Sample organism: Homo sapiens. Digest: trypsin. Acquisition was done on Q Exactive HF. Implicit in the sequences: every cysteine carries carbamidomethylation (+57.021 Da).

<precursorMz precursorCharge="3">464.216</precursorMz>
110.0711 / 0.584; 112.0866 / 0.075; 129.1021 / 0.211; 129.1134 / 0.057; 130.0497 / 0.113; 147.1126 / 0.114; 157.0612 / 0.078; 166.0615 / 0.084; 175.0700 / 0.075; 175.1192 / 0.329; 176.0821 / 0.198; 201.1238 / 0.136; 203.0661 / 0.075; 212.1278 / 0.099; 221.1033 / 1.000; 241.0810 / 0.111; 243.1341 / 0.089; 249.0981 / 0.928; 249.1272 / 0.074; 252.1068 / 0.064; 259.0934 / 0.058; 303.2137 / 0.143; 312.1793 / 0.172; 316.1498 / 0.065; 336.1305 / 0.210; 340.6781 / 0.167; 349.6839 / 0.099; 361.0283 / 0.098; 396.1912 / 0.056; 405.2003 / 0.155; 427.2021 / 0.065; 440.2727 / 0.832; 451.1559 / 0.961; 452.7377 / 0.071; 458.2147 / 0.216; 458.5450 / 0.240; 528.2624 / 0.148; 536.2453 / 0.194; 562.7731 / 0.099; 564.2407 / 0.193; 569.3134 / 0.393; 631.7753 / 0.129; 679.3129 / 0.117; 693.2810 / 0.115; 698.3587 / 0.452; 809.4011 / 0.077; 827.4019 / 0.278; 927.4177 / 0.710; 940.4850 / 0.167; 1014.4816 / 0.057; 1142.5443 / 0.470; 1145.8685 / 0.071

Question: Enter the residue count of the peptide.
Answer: Peptide length = 11 residues.

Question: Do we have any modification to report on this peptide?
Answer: Yes, namely cyclisation to pyroglutamate on the N-terminus.

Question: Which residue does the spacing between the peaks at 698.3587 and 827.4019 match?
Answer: A gap of 129.0432 fits glutamate (E), residue mass 129.0426.

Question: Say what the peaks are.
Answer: 147.1126 (y1 +K), 303.2137 (y2 +R), 440.2727 (y3 +H), 569.3134 (y4 +E), 698.3587 (y5 +E), 349.6839 (y5(2+)), 827.4019 (y6 +E), 940.4850 (y7 +L), 528.2624 (y8(2+) +D), 1142.5443 (y9 +S), 427.2021 (y10(3+) +H), 249.0981 (b2 +[Gln->pyro-Glu]-QH), 336.1305 (b3 +S), 451.1559 (b4 +D), 564.2407 (b5 +L), 693.2810 (b6 +E), 129.1021 (y1-H2O), 212.1278 (y3-NH3(2+)), 340.6781 (y5-H2O(2+)), 405.2003 (y6-H2O(2+)), 562.7731 (y9-H2O(2+)), 221.1033 (a2), 536.2453 (a5), 458.2147 (p-H2O(3+)), 458.5450 (p-NH3(3+)), 175.0700 (SD-CO internal), 203.0661 (SD internal), 241.0810 (EE-H2O internal), 243.1341 (LE internal), 259.0934 (EE internal), 316.1498 (SDL internal), 110.0711 (imm(H)), 112.0866 (imm(R-NH3)), 129.1134 (imm(R))

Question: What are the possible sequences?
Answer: [Gln->pyro-Glu]-QHSDLEEEHRK
Confidence in the match: confident
Competing matches: -